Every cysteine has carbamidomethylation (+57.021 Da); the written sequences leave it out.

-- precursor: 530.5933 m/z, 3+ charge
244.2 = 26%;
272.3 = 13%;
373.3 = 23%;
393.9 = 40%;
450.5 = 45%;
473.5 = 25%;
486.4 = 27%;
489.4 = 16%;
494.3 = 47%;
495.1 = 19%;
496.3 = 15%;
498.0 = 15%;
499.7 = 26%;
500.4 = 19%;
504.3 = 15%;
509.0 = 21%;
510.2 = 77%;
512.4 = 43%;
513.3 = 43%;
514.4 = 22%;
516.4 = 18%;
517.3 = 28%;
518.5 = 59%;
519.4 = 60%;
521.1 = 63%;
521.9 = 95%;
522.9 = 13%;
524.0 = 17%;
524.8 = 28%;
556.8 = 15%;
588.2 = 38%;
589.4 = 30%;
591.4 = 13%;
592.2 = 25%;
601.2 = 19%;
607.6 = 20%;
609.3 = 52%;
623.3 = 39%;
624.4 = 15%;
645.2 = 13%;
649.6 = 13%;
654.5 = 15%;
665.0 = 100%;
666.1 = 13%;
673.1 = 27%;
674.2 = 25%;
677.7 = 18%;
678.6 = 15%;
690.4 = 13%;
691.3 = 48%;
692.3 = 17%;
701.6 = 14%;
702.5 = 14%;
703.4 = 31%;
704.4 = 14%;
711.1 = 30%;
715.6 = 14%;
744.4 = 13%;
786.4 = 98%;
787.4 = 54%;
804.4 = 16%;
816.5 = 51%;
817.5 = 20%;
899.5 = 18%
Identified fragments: 373.3 = y3 +PEK; 510.2 = y4 +H; 623.3 = y5 +I; 786.4 = y6 +Y; 393.9 = y6²⁺; 899.5 = y7 +L; 450.5 = y7²⁺; 556.8 = y9²⁺ +NV; 607.6 = y10²⁺ +T; 665.0 = y11²⁺ +D; 715.6 = y12²⁺ +T; 592.2 = b5; 691.3 = b6 +V; 804.4 = b7 +L; 609.3 = b10²⁺ +YIH; 244.2 = b2-H2O; 524.8 = precursor-H2O³⁺; 624.4 = y5 13C; 692.3 = b6 13C; 787.4 = y6 13C
Peptide: CTDTNVLYIHPEK
Assignment confidence: 0.99
Alternative assignments: n/a
PTMs: only the fixed ones; Chemical formula: C69H108N18O23S; Calculated monoisotopic mass: 1588.7555 Da; Bonds covered: 10 of 12; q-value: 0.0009; Residues whose order the peaks leave open: P11-K13

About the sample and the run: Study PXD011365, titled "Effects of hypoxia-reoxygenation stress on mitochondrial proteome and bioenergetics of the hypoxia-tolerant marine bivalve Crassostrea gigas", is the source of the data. The biological material was derived from Magallana gigas. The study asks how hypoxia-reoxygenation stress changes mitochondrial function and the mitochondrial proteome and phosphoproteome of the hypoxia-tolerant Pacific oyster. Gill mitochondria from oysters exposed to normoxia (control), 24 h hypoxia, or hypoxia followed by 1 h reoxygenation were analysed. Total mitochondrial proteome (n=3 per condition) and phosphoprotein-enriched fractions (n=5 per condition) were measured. Sample details: material: gill mitochondria; extract: phosphoprotein-enriched mitochondrial proteins. For digestion, trypsin was used. Fragment masses are of low resolution, good to about 0.5 m/z.